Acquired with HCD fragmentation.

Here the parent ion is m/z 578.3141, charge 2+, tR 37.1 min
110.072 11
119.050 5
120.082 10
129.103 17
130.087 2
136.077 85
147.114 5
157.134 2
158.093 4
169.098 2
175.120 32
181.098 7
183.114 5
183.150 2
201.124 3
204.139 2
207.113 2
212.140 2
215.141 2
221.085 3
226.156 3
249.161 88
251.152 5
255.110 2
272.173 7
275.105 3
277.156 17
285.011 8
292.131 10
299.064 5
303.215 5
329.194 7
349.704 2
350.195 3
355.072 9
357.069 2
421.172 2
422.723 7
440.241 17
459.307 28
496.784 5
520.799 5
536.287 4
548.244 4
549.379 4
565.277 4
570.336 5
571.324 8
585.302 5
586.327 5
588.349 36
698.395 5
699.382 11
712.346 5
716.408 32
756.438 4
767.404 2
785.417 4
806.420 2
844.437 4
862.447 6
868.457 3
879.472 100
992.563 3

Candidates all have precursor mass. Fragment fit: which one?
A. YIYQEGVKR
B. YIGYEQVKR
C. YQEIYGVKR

It's A: YIYQEGVKR.

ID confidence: 99%
Ion assignments:
* 136.077 = imm. Y
* 158.093 = y1-NH3
* 175.120 = y1
* 249.161 = a2
* 277.156 = b2
* 292.131 = internal YQ
* 303.215 = y2
* 349.704 = y6-H2O²⁺
* 350.195 = y6-NH3²⁺
* 421.172 = internal YQE
* 440.241 = y7²⁺
* 459.307 = y4
* 496.784 = y8²⁺
* 570.336 = y5-H2O
* 571.324 = y5-NH3
* 588.349 = y5
* 698.395 = y6-H2O
* 699.382 = y6-NH3
* 716.408 = y6
* 862.447 = y7-NH3
* 879.472 = y7
* 992.563 = y8